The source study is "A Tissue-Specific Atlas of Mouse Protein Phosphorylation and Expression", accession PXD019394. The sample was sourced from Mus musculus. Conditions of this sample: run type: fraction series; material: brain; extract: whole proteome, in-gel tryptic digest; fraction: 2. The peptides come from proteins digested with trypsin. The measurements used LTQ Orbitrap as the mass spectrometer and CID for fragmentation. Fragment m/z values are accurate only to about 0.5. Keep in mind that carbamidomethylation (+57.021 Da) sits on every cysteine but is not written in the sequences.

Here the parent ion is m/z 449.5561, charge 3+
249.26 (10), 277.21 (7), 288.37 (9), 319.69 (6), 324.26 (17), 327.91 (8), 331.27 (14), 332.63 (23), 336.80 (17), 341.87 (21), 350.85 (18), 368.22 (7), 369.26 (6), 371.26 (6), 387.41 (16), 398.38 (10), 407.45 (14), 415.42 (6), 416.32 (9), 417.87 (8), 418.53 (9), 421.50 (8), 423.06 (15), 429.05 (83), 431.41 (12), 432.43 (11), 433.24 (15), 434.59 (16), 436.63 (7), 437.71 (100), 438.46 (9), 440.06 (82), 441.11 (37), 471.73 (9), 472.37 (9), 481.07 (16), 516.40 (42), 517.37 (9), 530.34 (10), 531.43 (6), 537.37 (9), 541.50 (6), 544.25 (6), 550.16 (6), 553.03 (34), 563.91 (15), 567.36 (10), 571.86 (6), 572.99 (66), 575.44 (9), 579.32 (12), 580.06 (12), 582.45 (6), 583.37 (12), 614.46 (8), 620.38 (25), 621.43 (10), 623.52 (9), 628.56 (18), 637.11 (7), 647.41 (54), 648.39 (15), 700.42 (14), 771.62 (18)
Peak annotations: y2 +LR = 288.37, y3 +V = 387.41, y4 +E = 516.40, y5 +M = 647.41, y5++ = 324.26, y9++ = 572.99, y10++ +T = 623.52, b6 = 700.42, b6++ = 350.85, b8++ +ME = 481.07, b9++ +V = 530.34, y7-H2O++ = 415.42, b7++ or y10+++ = 416.32, y4 isotope = 517.37, y5 isotope = 648.39
Putative peptide: TTCHTVMEVLR 0.99
PTMs: only the fixed ones; Mass error: -1.3 ppm; Explained intensity: 28%; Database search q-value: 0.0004; Protein match: Serine/threonine-protein kinase mTOR (Mtor, Q9JLN9); Location: 2398-2408; Observed mass: 1345.646 Da